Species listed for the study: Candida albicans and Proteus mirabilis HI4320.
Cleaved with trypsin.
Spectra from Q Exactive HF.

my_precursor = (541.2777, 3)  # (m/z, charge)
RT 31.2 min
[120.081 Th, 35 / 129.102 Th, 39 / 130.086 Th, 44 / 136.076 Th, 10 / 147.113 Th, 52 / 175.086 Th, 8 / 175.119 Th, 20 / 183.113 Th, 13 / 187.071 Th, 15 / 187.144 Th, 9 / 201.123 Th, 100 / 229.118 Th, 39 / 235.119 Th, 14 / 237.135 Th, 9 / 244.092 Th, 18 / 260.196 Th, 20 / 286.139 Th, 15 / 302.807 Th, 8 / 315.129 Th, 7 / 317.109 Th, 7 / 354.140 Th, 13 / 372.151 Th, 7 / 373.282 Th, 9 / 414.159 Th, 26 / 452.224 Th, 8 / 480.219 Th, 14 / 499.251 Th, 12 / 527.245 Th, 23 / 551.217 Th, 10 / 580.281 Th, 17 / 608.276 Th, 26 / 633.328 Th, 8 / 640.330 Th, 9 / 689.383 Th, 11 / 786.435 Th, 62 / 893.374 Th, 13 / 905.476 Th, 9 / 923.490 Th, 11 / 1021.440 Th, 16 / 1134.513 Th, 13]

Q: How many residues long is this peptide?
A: 16 residues long.

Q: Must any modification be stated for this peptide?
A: No.

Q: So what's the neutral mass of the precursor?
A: The value is 1620.811 Da, the product of (m/z − 1.00728) and 3.

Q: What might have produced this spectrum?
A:
- VEGAGGEVHPSNDLIK, probability 99%

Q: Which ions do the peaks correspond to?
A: {"201.12": "a2", "786.44": "y7", "147.11": "y1", "130.09": "y1-NH3", "129.10": "y1-H2O", "229.12": "b2", "414.16": "int(PSND)", "527.25": "int(PSNDL)", "260.20": "y2", "244.09": "int(GGE)", "286.14": "b3", "187.07": "int(EG)", "235.12": "int(HP)", "1134.51": "b12", "923.49": "y8", "689.38": "y6", "373.28": "y3", "237.14": "int(VH)", "640.33": "int(PSNDLI)", "187.14": "y3++", "905.48": "y8-H2O", "633.33": "y12++", "317.11": "int(SND)", "315.13": "int(EGAG)"}

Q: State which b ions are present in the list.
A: b2, b3 and b12.

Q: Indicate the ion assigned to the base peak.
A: That peak, m/z 201.123, is a2: the first 2 residues (VE), charge 1+, minus CO.

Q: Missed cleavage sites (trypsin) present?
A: No site was missed.

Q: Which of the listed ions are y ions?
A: y1, y2, y3, y6, y7, y8 and y12.